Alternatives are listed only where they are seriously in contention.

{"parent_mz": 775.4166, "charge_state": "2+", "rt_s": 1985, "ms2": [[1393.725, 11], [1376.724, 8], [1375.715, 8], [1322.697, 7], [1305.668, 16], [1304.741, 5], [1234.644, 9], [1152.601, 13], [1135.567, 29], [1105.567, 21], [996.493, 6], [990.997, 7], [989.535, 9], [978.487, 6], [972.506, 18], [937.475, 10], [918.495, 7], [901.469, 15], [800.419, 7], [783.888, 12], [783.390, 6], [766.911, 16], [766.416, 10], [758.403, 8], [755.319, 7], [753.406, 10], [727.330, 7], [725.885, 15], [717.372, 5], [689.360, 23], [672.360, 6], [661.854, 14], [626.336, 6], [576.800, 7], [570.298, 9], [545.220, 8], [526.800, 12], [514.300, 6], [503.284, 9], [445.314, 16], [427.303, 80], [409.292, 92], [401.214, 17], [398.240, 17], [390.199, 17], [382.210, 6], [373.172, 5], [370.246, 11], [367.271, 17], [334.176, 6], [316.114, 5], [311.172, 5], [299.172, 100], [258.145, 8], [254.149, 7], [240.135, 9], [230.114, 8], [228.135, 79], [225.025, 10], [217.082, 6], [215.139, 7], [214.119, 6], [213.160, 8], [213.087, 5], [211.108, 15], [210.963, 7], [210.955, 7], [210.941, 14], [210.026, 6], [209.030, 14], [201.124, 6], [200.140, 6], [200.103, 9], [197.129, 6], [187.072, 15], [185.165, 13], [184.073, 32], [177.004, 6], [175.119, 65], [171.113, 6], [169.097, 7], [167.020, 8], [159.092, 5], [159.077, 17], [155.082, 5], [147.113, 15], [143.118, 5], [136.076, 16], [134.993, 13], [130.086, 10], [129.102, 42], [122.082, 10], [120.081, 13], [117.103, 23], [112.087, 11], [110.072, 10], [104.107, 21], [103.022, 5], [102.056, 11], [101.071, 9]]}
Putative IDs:
* VQAVYATQNMLRR (99%)
Modifications: none
Calculated mass: 1548.8195 Da
Explained intensity: 39%
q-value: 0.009
Neutral mass: 1548.819 Da
What each peak is:
m/z 299.172: b3
m/z 228.135: b2
m/z 175.119: y1
m/z 1135.567: y9-NH3
m/z 972.506: y8-NH3
m/z 398.240: b4
m/z 136.076: Y immonium
m/z 1305.668: y11-NH3
m/z 766.911: precursor-NH3++
m/z 211.108: b2-NH3
m/z 725.885: y12++
m/z 901.469: y7-NH3
m/z 661.854: y11++
m/z 1152.601: y9
m/z 370.246: a4
m/z 112.087: R-NH3 immonium
m/z 766.416: precursor-H2O++
m/z 101.071: Q immonium
m/z 1234.644: y10-NH3
m/z 989.535: y8
m/z 1376.724: b12 M+1
m/z 1375.715: b12
m/z 576.800: y9++
m/z 800.419: y6-NH3
m/z 918.495: y7
m/z 1322.697: y11
m/z 200.140: a2
m/z 626.336: y10++
m/z 334.176: AVY internal
m/z 672.360: y5-NH3
m/z 717.372: y12-NH3++

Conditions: Sample: Macrostomum lignano. Cleaved with trypsin. Instrument: Q Exactive, HCD.